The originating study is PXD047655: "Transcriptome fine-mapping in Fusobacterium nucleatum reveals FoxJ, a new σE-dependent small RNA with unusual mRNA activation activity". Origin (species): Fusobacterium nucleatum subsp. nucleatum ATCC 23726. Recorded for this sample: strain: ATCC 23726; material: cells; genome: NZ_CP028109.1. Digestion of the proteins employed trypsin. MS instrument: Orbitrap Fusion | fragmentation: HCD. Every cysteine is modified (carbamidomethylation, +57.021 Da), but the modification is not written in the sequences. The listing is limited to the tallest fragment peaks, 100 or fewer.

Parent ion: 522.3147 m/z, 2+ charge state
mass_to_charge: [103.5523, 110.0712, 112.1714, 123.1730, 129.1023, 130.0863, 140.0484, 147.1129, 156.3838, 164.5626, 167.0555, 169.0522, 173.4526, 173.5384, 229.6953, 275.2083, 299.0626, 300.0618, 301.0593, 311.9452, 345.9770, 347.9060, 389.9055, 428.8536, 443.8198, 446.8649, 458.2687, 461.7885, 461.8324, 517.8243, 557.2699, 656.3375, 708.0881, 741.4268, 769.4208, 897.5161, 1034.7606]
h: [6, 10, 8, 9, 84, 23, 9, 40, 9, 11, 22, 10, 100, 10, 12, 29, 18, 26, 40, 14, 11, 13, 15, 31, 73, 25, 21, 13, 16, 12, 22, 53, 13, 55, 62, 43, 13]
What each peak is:
129.1023: y1-H2O
769.4208: b7
741.4268: a7
656.3375: b6
897.5161: b8
147.1129: y1
275.2083: y2
130.0863: y1-NH3
557.2699: b5
Call: AAREEVIKK 98%
Mass error: +1.3 ppm
Intensity explained: 42%
Bonds covered: 4 of 8
Protein: Tyrosine phenol-lyase (tpl, Q8RHM6)
Protein's organism: Fusobacterium nucleatum
Observed mass: 1042.615 Da